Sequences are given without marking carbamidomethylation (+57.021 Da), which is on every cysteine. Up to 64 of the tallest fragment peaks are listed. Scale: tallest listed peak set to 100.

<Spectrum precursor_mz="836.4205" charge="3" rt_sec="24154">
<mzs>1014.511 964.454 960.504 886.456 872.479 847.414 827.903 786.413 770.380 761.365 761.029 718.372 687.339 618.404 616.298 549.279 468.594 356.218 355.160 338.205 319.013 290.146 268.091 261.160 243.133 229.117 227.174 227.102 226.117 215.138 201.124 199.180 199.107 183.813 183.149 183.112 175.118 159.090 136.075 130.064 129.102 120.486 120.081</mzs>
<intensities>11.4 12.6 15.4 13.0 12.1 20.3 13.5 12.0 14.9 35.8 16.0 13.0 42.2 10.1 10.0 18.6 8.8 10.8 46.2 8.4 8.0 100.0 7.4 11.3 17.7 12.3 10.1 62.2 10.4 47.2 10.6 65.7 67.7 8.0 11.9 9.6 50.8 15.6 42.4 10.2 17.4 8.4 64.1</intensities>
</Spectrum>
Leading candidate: LLPEQSWNVDLDHLESLIDDR
Conf.: 0.90
Could also be: n/a
Formula: C110H171N29O38 | Calculated monoisotopic mass: 2506.2340 Da | Matched intensity: 42% | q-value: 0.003 | Residues whose order the peaks leave open: P3-N8, V9-D12, S16-D19
Ion assignments: {"159.090": "immonium W", "175.118": "y1", "199.180": "a2", "227.174": "b2", "290.146": "y2", "355.160": "int. PEQ", "549.279": "y9 2+", "718.372": "y6", "761.029": "y19 3+", "761.365": "y19 3+ 13C", "770.380": "y13 2+", "847.414": "y7", "960.504": "y8"}

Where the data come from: Source species: Trichoplax sp. H2. FASP digestion of pooled Trichoplax (10 or 30 animals), 0.8-3 ug peptide, nanoLC 75 cm C18 column with 460 min gradient, Q Exactive Plus. Recorded for this sample: material: whole animals. Peptides were generated by digestion with trypsin. Frag. method: HCD.